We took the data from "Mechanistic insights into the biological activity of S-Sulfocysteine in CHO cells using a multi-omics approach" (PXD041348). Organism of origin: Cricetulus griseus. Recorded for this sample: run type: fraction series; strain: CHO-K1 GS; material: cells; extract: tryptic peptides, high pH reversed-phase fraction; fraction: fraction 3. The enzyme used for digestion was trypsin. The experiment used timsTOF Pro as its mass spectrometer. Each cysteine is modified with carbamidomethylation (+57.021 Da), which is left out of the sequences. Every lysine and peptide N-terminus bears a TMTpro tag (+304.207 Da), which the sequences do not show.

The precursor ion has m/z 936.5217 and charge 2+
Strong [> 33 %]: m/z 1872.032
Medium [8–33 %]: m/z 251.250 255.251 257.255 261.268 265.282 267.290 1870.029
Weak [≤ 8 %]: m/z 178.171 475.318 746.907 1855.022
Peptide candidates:
1) AVSSCLEQLEK: 60%
2) something else: 40%
Fragment annotation:
475.318 b2+
1872.032 precursor+